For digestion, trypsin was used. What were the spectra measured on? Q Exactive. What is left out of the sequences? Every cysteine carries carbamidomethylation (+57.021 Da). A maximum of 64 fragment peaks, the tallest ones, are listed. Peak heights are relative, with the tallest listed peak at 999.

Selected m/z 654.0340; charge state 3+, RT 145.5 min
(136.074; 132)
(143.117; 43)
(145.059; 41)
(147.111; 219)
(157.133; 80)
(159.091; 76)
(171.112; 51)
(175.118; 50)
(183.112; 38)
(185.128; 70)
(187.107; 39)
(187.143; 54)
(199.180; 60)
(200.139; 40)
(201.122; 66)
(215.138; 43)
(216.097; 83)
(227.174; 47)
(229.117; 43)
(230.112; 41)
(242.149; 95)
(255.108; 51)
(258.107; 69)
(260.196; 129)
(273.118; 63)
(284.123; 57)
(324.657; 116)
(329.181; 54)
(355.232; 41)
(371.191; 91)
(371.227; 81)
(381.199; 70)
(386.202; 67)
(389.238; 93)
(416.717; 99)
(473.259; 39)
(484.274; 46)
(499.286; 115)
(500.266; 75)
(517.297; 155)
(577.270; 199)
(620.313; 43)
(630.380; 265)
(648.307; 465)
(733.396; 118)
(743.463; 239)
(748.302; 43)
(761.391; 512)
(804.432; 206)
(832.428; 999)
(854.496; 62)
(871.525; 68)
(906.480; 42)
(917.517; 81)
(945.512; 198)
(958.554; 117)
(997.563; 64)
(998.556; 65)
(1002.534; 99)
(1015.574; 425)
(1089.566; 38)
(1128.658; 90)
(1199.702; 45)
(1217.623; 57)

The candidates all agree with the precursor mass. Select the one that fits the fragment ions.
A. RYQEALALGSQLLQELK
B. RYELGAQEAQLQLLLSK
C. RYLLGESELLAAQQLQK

A = RYQEALALGSQLLQELK.

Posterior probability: 99%
Annotated peaks: imm. Y 136.07; internal LG-CO 143.12; internal GS 145.06; y1 147.11; internal AL-CO 157.13; internal LG 171.11; internal AL 185.13; internal LL-CO 199.18; internal SQ 216.10; internal LL 227.17; internal QE-CO 230.11; internal QL 242.15; internal GSQ-H2O 255.11; internal QE 258.11; y2 260.20; internal GSQ 273.12; b5^2 324.66; internal SQL 329.18; internal QLL 355.23; internal LQE 371.19; y3-H2O 371.23; b6^2 381.20; internal LGSQ 386.20; y3 389.24; b7^2 416.72; b8^2 473.26; internal LLQE 484.27; y4-H2O 499.29; y4-NH3 500.27; y4 517.30; b4 577.27; a5 620.31; y5 630.38; b5 648.31; a6 733.40; y6 743.46; b6 761.39; a7 804.43; b7 832.43; y7-NH3 854.50; y7 871.53; a8 917.52; b8 945.51; y8 958.55; y9-H2O 997.56; y9-NH3 998.56; b9 1002.53; y9 1015.57; b10 1089.57; y10 1128.66; y11 1199.70; b11 1217.62